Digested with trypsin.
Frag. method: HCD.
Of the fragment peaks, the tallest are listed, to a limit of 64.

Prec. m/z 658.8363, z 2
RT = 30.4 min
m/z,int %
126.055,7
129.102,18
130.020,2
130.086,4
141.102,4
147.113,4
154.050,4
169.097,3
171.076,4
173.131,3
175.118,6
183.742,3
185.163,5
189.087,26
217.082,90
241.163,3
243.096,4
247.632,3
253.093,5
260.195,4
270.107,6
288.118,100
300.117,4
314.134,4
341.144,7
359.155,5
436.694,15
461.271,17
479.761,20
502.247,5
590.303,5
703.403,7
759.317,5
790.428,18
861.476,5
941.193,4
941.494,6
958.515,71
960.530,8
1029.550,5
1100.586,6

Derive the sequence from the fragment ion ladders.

The uncharged mass of the precursor at m/z 658.8363 (2+) is 1315.658 Da.

Take water plus a proton (19.018) as the start and read the y series from the C-terminus:
y1 147.113: +128.095 = K
y2 260.195: +113.082 = L/I
y? 461.271: +201.076 = maybe N + S; order not shown
y? 590.303: +129.032 = E
y? 703.403: +113.100 = L/I
y? 790.428: +87.025 = S
y? 861.476: +71.048 = A
y? 958.515: +97.039 = P
y? 1029.550: +71.035 = A
y? 1100.586: +71.036 = A
Remaining mass between the last y ion and MH+: 216.08 = maybe D + T, or E + S; order not shown

Starting from a proton (1.007), the b series reads from the N-terminus:
b2 217.082: +216.075 = maybe D + T, or E + S; order not shown
b3 288.118: +71.036 = A
b4 359.155: +71.037 = A

The steps fix (216.075 Da)AAPASLE(201.076 Da)LK, where a mass stands for residues that they leave open. Each L may be isoleucine.

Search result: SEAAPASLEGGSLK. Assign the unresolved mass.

Gap 216.075 -> SE (216.075)
Gap 201.076 -> GGS (201.075)
Total: 1315.662 Da calculated, 1315.658 Da from the precursor.

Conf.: 0.99
Marked peaks: b3+ 288.12, b2+ 217.08, y10+ 958.52, a2+ 189.09, y10++ 479.76, y1-H2O+ 129.10, y8+ 790.43, y5+ 461.27, y7+ 703.40, b4-H2O+ 341.14, b3-H2O+ 270.11, y12+ 1100.59, y10-NH3+ 941.49, b4+ 359.16, y11+ 1029.55, y6+ 590.30, y9+ 861.48, int AP-CO 141.10, y2+ 260.20, y1+ 147.11, y1-NH3+ 130.09, int AP 169.10